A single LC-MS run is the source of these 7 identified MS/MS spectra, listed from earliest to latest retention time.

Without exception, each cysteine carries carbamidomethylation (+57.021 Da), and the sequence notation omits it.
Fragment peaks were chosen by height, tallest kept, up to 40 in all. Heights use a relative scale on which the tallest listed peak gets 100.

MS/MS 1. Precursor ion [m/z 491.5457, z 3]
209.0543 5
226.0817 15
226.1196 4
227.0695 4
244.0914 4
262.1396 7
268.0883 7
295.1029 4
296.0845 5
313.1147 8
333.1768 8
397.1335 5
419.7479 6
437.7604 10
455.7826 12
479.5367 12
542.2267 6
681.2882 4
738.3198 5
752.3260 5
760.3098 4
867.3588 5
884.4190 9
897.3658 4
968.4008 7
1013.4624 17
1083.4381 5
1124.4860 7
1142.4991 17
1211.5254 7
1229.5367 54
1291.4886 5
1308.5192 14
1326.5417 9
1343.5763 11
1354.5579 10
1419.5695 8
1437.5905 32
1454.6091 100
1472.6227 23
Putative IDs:
  ENSEEEREHADK, 99%
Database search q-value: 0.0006
Measured neutral mass: 1471.615 Da
Assignments: 262.1396 [y2+], 333.1768 [y3+], 884.4190 [y7+], 1013.4624 [y8+], 1142.4991 [y9+], 1229.5367 [y10+], 1343.5763 [y11+], 244.0914 [b2+], 1124.4860 [y9-H2O+], 1211.5254 [y10-H2O+], 226.0817 [b2-H2O+], 227.0695 [b2-NH3+], 313.1147 [b3-H2O+], 1308.5192 [b11-H2O+], 1472.6227 [precursor+]

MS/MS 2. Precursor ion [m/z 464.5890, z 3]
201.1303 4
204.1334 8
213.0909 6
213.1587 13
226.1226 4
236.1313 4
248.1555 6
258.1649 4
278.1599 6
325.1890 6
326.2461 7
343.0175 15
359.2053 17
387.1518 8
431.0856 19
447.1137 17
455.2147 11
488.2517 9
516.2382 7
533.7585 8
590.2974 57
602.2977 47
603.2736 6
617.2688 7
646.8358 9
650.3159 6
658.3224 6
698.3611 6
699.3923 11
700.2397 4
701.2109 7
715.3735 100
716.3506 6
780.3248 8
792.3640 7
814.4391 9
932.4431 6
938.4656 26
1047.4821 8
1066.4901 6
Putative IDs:
  VIIQNGDKFETK, 90%
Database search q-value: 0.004
Measured neutral mass: 1390.745 Da
Assignments: 248.1555 [y2+], 938.4656 [y8+], 1066.4901 [y9+], 533.7585 [y9++], 590.2974 [y10++], 646.8358 [y11++], 213.1587 [b2+], 326.2461 [b3+]

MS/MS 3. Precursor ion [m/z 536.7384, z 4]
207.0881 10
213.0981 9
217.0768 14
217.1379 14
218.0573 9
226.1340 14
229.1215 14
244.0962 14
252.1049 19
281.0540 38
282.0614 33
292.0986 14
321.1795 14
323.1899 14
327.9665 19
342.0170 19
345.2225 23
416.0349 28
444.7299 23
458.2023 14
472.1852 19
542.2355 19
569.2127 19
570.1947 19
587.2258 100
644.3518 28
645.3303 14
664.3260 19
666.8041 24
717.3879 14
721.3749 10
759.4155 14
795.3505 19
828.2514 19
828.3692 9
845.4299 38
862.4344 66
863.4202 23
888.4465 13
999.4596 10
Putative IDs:
  HNGYDPQTMTHPTDLDSSK, 90%
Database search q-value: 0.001
Measured neutral mass: 2142.924 Da
Assignments: 321.1795 [y3+], 664.3260 [y6+], 999.4596 [y9+], 666.8041 [y12++], 252.1049 [b2+], 472.1852 [b4+], 587.2258 [b5+], 828.3692 [y15-NH3++], 292.0986 [b3-NH3+], 569.2127 [b5-H2O+], 570.1947 [b5-NH3+], 458.2023 [internal PQTM]

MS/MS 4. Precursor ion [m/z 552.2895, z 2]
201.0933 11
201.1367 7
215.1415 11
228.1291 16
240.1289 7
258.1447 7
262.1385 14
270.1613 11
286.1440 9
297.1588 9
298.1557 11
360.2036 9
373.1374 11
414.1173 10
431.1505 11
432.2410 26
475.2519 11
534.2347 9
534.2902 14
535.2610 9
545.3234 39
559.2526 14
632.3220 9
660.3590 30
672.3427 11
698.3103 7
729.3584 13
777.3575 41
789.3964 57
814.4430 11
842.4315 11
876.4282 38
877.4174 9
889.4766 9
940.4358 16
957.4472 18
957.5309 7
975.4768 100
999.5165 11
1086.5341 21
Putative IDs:
  KWEDIGLDK, 99%
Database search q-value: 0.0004
Measured neutral mass: 1102.564 Da
Assignments: 262.1385 [y2+], 432.2410 [y4+], 545.3234 [y5+], 660.3590 [y6+], 789.3964 [y7+], 975.4768 [y8+], 559.2526 [b4+], 672.3427 [b5+], 729.3584 [b6+], 842.4315 [b7+], 298.1557 [b2-NH3+], 940.4358 [b8-NH3+], 814.4430 [a7+]

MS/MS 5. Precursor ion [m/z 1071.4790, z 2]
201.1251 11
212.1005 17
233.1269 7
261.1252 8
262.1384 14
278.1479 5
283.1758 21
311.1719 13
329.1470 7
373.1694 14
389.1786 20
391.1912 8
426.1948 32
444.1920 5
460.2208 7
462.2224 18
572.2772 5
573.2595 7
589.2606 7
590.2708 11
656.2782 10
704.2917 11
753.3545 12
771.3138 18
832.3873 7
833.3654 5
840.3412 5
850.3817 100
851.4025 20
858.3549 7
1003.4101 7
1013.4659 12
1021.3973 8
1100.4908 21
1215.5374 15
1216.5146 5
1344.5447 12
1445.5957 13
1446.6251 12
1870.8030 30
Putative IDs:
  SLAPGGVDTEDSYPYQAEDK, 99%
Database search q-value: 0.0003
Measured neutral mass: 2140.943 Da
Assignments: 262.1384 [y2+], 462.2224 [y4+], 590.2708 [y5+], 753.3545 [y6+], 850.3817 [y7+], 1013.4659 [y8+], 1100.4908 [y9+], 1215.5374 [y10+], 1344.5447 [y11+], 1445.5957 [y12+], 1870.8030 [y17+], 201.1251 [b2+], 373.1694 [y3-H2O+], 572.2772 [y5-H2O+], 573.2595 [y5-NH3+], 832.3873 [y7-H2O+], 833.3654 [y7-NH3+], 233.1269 [internal YP-CO], 261.1252 [internal YP], 311.1719 [internal PGGV], 329.1470 [internal QAE], 460.2208 [internal PYQA], 589.2606 [internal PYQAE], 704.2917 [internal PYQAED]

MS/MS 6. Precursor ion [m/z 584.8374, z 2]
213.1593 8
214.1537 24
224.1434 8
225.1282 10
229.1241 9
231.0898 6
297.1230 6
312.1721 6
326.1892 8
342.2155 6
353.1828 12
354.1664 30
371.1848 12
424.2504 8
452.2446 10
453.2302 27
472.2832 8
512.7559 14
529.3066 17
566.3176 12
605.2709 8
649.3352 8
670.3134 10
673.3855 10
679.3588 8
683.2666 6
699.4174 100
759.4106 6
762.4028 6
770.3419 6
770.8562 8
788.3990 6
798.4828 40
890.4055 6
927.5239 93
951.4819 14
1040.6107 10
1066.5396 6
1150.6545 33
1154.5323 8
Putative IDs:
  QLEVLGGPISR, 99%
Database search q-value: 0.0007
Measured neutral mass: 1167.660 Da
Assignments: 472.2832 [y4+], 529.3066 [y5+], 699.4174 [y7+], 798.4828 [y8+], 927.5239 [y9+], 1040.6107 [y10+], 224.1434 [b2-H2O+], 353.1828 [b3-H2O+], 354.1664 [b3-NH3+], 452.2446 [b4-H2O+], 453.2302 [b4-NH3+], 566.3176 [b5-NH3+], 214.1537 [a2+], 213.1593 [internal VL]

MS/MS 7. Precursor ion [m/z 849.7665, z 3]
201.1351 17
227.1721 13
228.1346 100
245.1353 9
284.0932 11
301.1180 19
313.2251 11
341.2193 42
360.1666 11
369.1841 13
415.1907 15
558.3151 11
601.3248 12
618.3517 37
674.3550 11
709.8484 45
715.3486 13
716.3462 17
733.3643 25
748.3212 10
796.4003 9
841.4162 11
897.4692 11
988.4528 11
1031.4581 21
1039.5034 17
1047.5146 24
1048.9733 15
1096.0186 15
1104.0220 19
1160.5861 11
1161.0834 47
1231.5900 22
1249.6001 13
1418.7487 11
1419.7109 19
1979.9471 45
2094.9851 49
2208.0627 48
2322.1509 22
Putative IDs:
  NIILNGELFDAVSIAEDDTWRR, 90%
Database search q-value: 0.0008
Measured neutral mass: 2546.278 Da
Assignments: 618.3517 [y4+], 733.3643 [y5+], 709.8484 [y12++], 1979.9471 [y17+], 1047.5146 [y18++], 1104.0220 [y19++], 1160.5861 [y20++], 228.1346 [b2+], 341.2193 [b3+], 601.3248 [y4-NH3+], 716.3462 [y5-NH3+], 1031.4581 [y8-NH3+], 1231.5900 [y10-NH3+], 313.2251 [a3+]

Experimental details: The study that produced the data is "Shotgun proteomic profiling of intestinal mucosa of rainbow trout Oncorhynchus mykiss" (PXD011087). The sample comes from Oncorhynchus mykiss. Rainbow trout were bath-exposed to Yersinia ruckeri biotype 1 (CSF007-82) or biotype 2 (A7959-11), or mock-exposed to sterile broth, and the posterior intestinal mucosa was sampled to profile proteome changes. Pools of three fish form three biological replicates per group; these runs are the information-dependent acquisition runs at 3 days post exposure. Protease used: trypsin. Mass spectrometer: TripleTOF 5600.